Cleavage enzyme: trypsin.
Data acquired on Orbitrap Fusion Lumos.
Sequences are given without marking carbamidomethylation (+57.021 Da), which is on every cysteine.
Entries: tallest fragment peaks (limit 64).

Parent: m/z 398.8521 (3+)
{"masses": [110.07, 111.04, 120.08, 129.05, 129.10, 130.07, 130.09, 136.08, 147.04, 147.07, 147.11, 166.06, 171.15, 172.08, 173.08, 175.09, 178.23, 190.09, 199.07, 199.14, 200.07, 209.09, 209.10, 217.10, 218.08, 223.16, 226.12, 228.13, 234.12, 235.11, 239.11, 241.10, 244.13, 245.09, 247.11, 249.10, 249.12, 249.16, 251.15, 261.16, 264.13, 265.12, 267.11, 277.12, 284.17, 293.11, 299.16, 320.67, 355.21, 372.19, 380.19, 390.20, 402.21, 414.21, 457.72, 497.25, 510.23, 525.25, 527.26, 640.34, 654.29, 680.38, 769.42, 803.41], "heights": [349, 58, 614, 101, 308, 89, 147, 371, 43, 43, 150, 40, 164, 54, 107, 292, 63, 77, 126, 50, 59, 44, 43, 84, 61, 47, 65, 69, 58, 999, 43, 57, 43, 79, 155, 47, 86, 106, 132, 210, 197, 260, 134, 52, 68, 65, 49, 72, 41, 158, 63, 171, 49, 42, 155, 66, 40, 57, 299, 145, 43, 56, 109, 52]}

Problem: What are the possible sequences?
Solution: DFEYLHENK
Conf.: high
Close rivals: none

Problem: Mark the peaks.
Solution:
* 110.07 = imm H
* 120.08 = imm F
* 129.10 = y1-18
* 130.09 = y1-17
* 136.08 = imm Y
* 147.11 = y1
* 223.16 = LH-28 internal
* 235.11 = a2
* 239.11 = HE-28 internal
* 244.13 = y2-17
* 245.09 = b2-18
* 249.10 = HE-18 internal
* 249.12 = FE-28 internal
* 251.15 = LH internal
* 261.16 = y2
* 264.13 = y4^2
* 265.12 = EY-28 internal
* 267.11 = HE internal
* 277.12 = FE internal
* 293.11 = EY internal
* 320.67 = y5^2
* 372.19 = y3-18
* 380.19 = LHE internal
* 390.20 = y3
* 402.21 = y6^2
* 414.21 = YLH internal
* 457.72 = y7-18^2
* 510.23 = y4-17
* 527.26 = y4
* 640.34 = y5
* 803.41 = y6

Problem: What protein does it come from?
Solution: Erythrocyte membrane-associated antigen, putative (PBANKA_0801200, A0A509AI48), residues 1294 to 1302.

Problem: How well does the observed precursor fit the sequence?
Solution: Calculation gives m/z 398.8524, hence an error of -0.7 ppm.

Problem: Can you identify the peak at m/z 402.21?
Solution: The identity of the m/z 402.21 peak is y6^2: the last 6 residues (YLHENK), charge 2+.

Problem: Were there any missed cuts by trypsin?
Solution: No missed sites.